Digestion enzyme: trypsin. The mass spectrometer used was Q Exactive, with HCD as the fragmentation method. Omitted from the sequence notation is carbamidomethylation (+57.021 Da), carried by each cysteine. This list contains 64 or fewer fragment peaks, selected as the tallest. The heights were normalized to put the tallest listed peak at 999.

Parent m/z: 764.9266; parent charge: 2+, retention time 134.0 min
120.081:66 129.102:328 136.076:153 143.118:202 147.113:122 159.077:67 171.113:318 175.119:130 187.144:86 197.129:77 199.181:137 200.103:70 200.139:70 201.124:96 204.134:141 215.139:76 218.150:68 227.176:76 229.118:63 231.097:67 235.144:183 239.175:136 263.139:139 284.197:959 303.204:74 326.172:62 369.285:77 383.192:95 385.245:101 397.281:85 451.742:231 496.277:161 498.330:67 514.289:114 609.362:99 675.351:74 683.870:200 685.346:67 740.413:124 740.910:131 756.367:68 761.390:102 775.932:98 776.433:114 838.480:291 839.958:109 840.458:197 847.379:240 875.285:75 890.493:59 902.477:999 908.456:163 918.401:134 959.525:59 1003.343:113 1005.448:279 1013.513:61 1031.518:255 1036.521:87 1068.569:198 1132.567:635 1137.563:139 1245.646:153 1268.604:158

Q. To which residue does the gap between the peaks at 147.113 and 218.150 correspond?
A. Taking the difference yields 71.037, in agreement with alanine (A), residue mass 71.037.

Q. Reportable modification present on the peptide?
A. Yes. The peptide carries the following: oxidation on M9.

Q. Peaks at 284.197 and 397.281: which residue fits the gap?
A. Spacing 113.084 -> leucine or isoleucine (L/I), residue mass 113.084.

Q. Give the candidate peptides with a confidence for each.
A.
1. GILITEPAM[Oxidation]QQLAK 99%

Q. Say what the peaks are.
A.
* 147.113 = y1+
* 218.150 = y2+
* 902.477 = y8+
* 451.742 = y8++
* 1031.518 = y9+
* 1132.567 = y10+
* 1245.646 = y11+
* 171.113 = b2+
* 284.197 = b3+
* 397.281 = b4+
* 498.330 = b5+
* 129.102 = y1-H2O+
* 200.139 = y2-H2O+
* 201.124 = y2-NH3+
* 838.480 = y8-CH4SO+
* 1013.513 = y9-H2O+
* 1068.569 = y10-CH4SO+
* 609.362 = b6-H2O+
* 143.118 = a2+
* 369.285 = a4+
* 187.144 = internal IT-CO
* 197.129 = internal IT-H2O
* 199.181 = internal IL-CO
* 215.139 = internal IT
* 227.176 = internal IL
* 231.097 = internal TE

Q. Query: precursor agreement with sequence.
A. The theoretical m/z is 764.9238, which gives an error of +3.6 ppm.

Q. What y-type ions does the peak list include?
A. y1, y2, y8, y9, y10 and y11.

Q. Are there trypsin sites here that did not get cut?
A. None.